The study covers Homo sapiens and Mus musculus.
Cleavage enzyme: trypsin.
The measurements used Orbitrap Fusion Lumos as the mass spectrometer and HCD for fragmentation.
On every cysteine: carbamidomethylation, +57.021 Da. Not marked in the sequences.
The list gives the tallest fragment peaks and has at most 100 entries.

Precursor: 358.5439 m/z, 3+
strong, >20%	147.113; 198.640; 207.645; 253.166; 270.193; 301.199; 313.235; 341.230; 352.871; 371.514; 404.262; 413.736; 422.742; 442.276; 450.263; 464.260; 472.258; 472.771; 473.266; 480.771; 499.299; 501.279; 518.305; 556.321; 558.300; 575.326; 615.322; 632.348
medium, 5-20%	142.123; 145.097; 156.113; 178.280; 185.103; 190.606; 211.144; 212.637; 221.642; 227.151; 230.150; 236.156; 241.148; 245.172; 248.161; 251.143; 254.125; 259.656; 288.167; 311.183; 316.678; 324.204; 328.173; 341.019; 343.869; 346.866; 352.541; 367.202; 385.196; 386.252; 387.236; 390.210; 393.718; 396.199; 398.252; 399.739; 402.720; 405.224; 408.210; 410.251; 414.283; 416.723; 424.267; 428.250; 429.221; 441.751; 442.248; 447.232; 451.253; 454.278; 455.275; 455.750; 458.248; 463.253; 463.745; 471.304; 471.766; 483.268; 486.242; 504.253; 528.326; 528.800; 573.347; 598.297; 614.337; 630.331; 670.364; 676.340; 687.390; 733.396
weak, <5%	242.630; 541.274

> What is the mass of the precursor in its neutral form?
The expression (m/z − 1.00728) × 3 evaluates to 1072.610 Da.

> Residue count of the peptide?
10 residues long.

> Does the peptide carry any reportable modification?
No, none to report.

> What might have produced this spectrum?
{"LRATGGNRTK": 0.99}

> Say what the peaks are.
y1 = 147.113, y2 = 248.161, y3 = 404.262, y4 = 518.305, y4++ = 259.656, y5 = 575.326, y5++ = 288.167, y6 = 632.348, y6++ = 316.678, y7 = 733.396, y7++ = 367.202, y8++ = 402.720, y9++ = 480.771, b2 = 270.193, b3 = 341.230, b4 = 442.276, b4++ = 221.642, b5 = 499.299, b6 = 556.321, b7 = 670.364, b8++ = 413.736, b9++ = 464.260, y2-H2O = 230.150, y3-H2O = 386.252, y3-NH3 = 387.236, y4-NH3 = 501.279, y4-NH3++ = 251.143, y5-NH3 = 558.300, y6-H2O = 614.337, y6-NH3 = 615.322, y8-H2O++ = 393.718, y9-H2O++ = 471.766, y9-NH3++ = 472.258, b2-NH3 = 253.166, b3-NH3 = 324.204, b4-H2O = 424.267, b4-H2O++ = 212.637, b5-H2O++ = 241.148, b8-NH3++ = 405.224, b9-NH3++ = 455.750, a3 = 313.235, a4 = 414.283, a5 = 471.304, a6 = 528.326, precursor-H2O+++ = 352.541, precursor-NH3+++ = 352.871, GNR internal = 328.173, GGNR internal = 385.196, GNRT internal = 429.221

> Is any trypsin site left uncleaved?
2 found, after R2 and R8.

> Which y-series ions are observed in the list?
y1, y2, y3, y4, y5, y6, y7, y8 and y9.